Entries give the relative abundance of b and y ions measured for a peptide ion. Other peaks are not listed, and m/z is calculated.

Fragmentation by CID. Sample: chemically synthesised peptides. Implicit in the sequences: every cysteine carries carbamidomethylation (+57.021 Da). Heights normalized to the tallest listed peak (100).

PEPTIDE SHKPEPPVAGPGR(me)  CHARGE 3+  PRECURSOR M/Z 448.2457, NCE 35
(172.108, 4) "y3^2"
(189.135, 3) "y1"
(200.619, 2) "y4^2"
(225.098, 11) "b2"
(236.137, 2) "y5^2"
(246.156, 2) "y2"
(285.672, 3) "y6^2"
(290.148, 1) "b5^2"
(334.198, 10) "y7^2"
(338.674, 21) "b6^2"
(343.209, 21) "y3"
(353.193, 4) "b3"
(382.724, 48) "y8^2"
(387.201, 32) "b7^2"
(400.230, 35) "y4"
(436.735, 100) "b8^2"
(471.267, 67) "y5"
(472.253, 58) "b9^2"
(495.772, 4) "y10^2"
(500.764, 20) "b10^2"
(549.291, 7) "b11^2"
(559.819, 23) "y11^2"
(570.336, 15) "y6"
(577.801, 2) "b12^2"
(579.289, 17) "b5"
(628.349, 3) "y12^2"
(667.389, 12) "y7"
(676.341, 4) "b6"
(764.441, 3) "y8"
(872.462, 1) "b8"

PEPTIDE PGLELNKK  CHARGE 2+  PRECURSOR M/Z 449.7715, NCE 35
(147.113, 25) "y1"
(155.081, 38) "b2"
(268.166, 29) "b3"
(275.208, 9) "y2"
(372.734, 17) "y6^2"
(376.719, 2) "b7^2"
(389.251, 18) "y3"
(397.208, 51) "b4"
(401.245, 52) "y7^2"
(502.335, 59) "y4"
(510.292, 23) "b5"
(624.335, 17) "b6"
(631.377, 54) "y5"
(744.461, 54) "y6"
(752.430, 100) "b7"
(801.483, 77) "y7"

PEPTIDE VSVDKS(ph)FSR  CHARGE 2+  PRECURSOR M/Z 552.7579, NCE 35
(175.119, 12) "y1"
(187.108, 10) "b2"
(262.151, 14) "y2"
(265.153, 4) "b5^2"
(286.176, 4) "b3"
(288.613, 2) "y4^2"
(352.660, 9) "y5^2"
(401.203, 45) "b4"
(409.219, 36) "y3"
(410.173, 13) "y6^2"
(422.186, 3) "b7^2"
(459.708, 100) "y7^2"
(465.702, 5) "b8^2"
(503.224, 12) "y8^2"
(529.298, 45) "b5"
(576.218, 23) "y4"
(696.296, 4) "b6"
(704.313, 22) "y5"
(819.340, 31) "y6"
(843.365, 18) "b7"
(918.408, 11) "y7"
(930.397, 9) "b8"
(1005.440, 2) "y8"

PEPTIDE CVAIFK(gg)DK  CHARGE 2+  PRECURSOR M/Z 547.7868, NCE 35
(260.106, 33) "b2"
(262.140, 6) "y2"
(331.143, 48) "b3"
(382.719, 1) "y5^2"
(417.221, 4) "b6^2"
(418.237, 3) "y6^2"
(444.228, 22) "b4"
(467.771, 1) "y7^2"
(474.734, 1) "b7^2"
(504.278, 20) "y3"
(591.296, 5) "b5"
(651.346, 81) "y4"
(764.430, 35) "y5"
(833.434, 5) "b6"
(835.467, 100) "y6"
(948.461, 4) "b7"

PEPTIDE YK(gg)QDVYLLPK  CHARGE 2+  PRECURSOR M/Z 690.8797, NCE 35
(244.166, 42) "y2"
(357.250, 16) "y3"
(406.208, 25) "b2"
(470.334, 9) "y4"
(512.759, 1) "b7^2"
(534.267, 15) "b3"
(609.348, 27) "y9^2"
(617.827, 1) "b9^2"
(633.397, 53) "y5"
(649.294, 10) "b4"
(732.465, 21) "y6"
(748.362, 16) "b5"
(847.492, 29) "y7"
(911.426, 8) "b6"
(975.551, 100) "y8"
(1024.510, 24) "b7"
(1137.594, 88) "b8"
(1234.647, 1) "b9"

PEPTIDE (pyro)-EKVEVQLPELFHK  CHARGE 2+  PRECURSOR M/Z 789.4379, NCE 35
(240.134, 3) "b2"
(284.172, 3) "y2"
(339.203, 12) "b3"
(431.240, 4) "y3"
(453.258, 1) "b8^2"
(468.245, 7) "b4"
(544.324, 9) "y4"
(555.819, 1) "y9^2"
(567.314, 14) "b5"
(620.340, 2) "y10^2"
(669.874, 6) "y11^2"
(673.367, 2) "y5"
(695.372, 10) "b6"
(716.385, 13) "b12^2"
(770.420, 100) "y6"
(808.456, 24) "b7"
(883.504, 40) "y7"
(1011.562, 30) "y8"
(1034.552, 5) "b9"
(1110.631, 22) "y9"
(1147.636, 6) "b10"
(1239.673, 10) "y10"
(1294.704, 10) "b11"
(1338.742, 3) "y11"
(1431.763, 5) "b12"

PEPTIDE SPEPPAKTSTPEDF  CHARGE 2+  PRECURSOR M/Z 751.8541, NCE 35
(281.113, 4) "y2"
(314.135, 15) "b3"
(507.209, 80) "y4"
(508.240, 16) "b5"
(546.764, 5) "y10^2"
(547.280, 1) "b11^2"
(579.277, 4) "b6"
(595.290, 100) "y11^2"
(608.256, 7) "y5"
(611.801, 10) "b12^2"
(659.812, 4) "y12^2"
(669.315, 87) "b13^2"
(695.288, 2) "y6"
(707.372, 7) "b7"
(708.338, 6) "y13^2"
(796.336, 4) "y7"
(808.420, 3) "b8"
(895.452, 6) "b9"
(924.431, 4) "y8"
(995.468, 2) "y9"
(996.500, 100) "b10"
(1092.521, 13) "y10"
(1093.552, 6) "b11"
(1189.573, 51) "y11"
(1222.595, 9) "b12"
(1318.616, 3) "y12"

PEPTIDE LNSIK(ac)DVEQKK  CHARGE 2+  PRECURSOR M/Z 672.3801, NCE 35
(228.134, 9) "b2"
(275.208, 6) "y2"
(299.682, 6) "b5^2"
(315.166, 11) "b3"
(316.192, 1) "y5^2"
(357.195, 3) "b6^2"
(403.266, 11) "y3"
(428.250, 6) "b4"
(458.759, 9) "y7^2"
(515.301, 37) "y8^2"
(532.309, 19) "y4"
(535.280, 3) "b9^2"
(558.817, 100) "y9^2"
(598.356, 7) "b5"
(599.327, 8) "b10^2"
(615.838, 50) "y10^2"
(631.377, 45) "y5"
(713.383, 11) "b6"
(746.404, 55) "y6"
(812.451, 6) "b7"
(916.510, 82) "y7"
(941.494, 7) "b8"
(1029.594, 21) "y8"
(1069.552, 9) "b9"
(1116.626, 36) "y9"
(1197.647, 9) "b10"
(1230.669, 1) "y10"